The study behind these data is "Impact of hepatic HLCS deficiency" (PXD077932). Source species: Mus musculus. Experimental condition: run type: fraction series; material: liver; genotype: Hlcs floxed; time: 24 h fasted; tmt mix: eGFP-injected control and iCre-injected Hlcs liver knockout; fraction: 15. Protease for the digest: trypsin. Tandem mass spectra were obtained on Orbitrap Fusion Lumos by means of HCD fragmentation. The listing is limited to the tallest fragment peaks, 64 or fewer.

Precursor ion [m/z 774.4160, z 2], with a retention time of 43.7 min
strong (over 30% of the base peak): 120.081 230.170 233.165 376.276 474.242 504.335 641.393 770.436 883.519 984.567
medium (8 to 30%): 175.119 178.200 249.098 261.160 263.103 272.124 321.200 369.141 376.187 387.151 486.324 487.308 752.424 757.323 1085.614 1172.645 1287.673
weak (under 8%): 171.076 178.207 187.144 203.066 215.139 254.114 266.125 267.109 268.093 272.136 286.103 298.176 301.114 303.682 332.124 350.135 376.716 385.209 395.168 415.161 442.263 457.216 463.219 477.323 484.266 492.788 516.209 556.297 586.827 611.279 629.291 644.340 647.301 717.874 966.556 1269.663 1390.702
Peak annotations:
y1 +K(+229.16) 376.276
y2 +Q 504.335
y3 +H 641.393
y4 +E 770.436
y5 +L 883.519
y5(2+) 442.263
y6 +T 984.567
y6(2+) 492.788
y7 +T 1085.614
y8 +S 1172.645
y8(2+) 586.827
y9 +D 1287.673
y9(2+) 644.340
y10(2+) +F 717.874
b2 +LF 261.160
b3 +D 376.187
b4 +S 463.219
y2-H2O 486.324
y2-NH3 487.308
y4-H2O 752.424
y6-H2O 966.556
y9-H2O 1269.663
b6-H2O 647.301
a2 233.165
TL-CO internal 187.144
DS internal 203.066
TL internal 215.139
EH-H2O internal 249.098
FD internal 263.103
HQ internal 266.125
EH internal 267.109
FDS-H2O internal 332.124
FDS internal 350.135
EHQ internal 395.168
imm. F 120.081
intact tag 230.170
Possible sequences: {"LFDSTTLEHQK(+229.16)": "secure"}
Molecular formula: C66[13C]4H111N16[15N]O22
Monoisotopic mass: 1546.8194 Da
Error: -1.3 ppm
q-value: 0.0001
Species: Mus musculus
Neutral mass: 1546.817 Da
Order taken from the database: none